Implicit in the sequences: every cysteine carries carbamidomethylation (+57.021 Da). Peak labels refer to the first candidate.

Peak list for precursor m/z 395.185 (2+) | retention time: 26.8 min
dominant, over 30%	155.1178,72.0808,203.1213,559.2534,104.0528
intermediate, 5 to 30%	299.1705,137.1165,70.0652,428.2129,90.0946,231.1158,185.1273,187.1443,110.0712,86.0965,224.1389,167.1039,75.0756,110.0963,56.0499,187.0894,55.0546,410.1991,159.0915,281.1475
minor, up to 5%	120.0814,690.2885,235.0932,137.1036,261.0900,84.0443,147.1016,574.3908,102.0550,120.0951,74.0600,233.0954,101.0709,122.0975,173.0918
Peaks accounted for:
y1: 185.1273
y3: 299.1705
y4: 428.2129
y5: 559.2534
y6: 690.2885
b2: 231.1158
y2-H2O: 224.1389
y4-H2O: 410.1991
a2: 203.1213
int. ME-CO: 233.0954
int. ME: 261.0900
imm(V): 72.0808
imm(E-H2O): 84.0443
imm(E): 102.0550
imm(M): 104.0528
Peptide matches:
- VMMEGGR[Label:13C(6)15N(4)] - 99%
Formula: C24[13C]6H54N6[15N]4O10S2
Monoisotopic mass: 788.3548 Da
Residues whose order the peaks leave open: none

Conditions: The material is from Homo sapiens. Conditions of this sample: strain: HEK293; material: cells; extract: streptavidin pulldown; silac mix: light naive cells vs heavy SBP-tagged eIF4A1-expressing cells. Digestion: trypsin. MS/MS acquired on Q Exactive.